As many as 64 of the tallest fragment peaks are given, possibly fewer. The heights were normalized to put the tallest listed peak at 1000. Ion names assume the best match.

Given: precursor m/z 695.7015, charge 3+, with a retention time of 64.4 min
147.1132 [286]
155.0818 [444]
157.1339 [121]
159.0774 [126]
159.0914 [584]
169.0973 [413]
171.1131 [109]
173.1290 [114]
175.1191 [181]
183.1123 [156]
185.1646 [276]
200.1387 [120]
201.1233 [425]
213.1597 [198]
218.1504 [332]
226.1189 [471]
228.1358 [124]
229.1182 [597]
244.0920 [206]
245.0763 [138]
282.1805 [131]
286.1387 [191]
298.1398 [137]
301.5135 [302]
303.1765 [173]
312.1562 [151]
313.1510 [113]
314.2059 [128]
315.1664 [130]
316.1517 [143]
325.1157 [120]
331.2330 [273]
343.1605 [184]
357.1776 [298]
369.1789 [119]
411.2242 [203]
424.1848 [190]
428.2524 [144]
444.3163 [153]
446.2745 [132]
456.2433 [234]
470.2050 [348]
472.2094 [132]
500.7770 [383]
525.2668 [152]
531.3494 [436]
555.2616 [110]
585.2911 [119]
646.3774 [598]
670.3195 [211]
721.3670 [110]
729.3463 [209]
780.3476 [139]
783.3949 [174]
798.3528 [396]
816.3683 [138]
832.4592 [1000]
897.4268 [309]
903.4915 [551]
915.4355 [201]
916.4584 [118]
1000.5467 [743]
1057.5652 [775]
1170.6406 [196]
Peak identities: 147.11 = y1 | 218.15 = y2 | 331.23 = y3 | 444.32 = y4 | 531.35 = y5 | 646.38 = y6 | 832.46 = y7 | 903.49 = y8 | 1000.55 = y9 | 500.78 = y9^2+ | 1057.57 = y10 | 1170.64 = y11 | 229.12 = b2 | 357.18 = b4 | 456.24 = b5 | 585.29 = b6 | 729.35 = b8 | 816.37 = b9 | 915.44 = b10 | 200.14 = y2-18 | 314.21 = y3-17 | 798.35 = b9-18 | 897.43 = b10-18 | 201.12 = a2 | 428.25 = a5 | 155.08 = internal GP | 169.10 = internal PA | 171.11 = internal IG | 185.16 = internal VI-28 | 213.16 = internal VI | 226.12 = internal GPA | 228.14 = internal AGV | 244.09 = internal DAG | 286.14 = internal GVE | 298.14 = internal VES-18 | 316.15 = internal VES | 343.16 = internal DAGV | 470.21 = internal PAWD | 670.32 = internal PAWDSL | 159.09 = imm. W
Peptide call: LDAGVESGSVIGPAWDSLLAK (secure, 99%)
Theoretical neutral mass: 2084.0790 Da; Precursor error: +1.8 ppm; Backbone bonds with an ion: 17 of 20; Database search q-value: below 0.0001

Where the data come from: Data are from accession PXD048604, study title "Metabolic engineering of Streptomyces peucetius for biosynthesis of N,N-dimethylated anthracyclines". This one is from Streptomyces peucetius subsp. caesius. Enzyme used for proteolysis: trypsin. How were the spectra acquired? On Q Exactive HF, using HCD.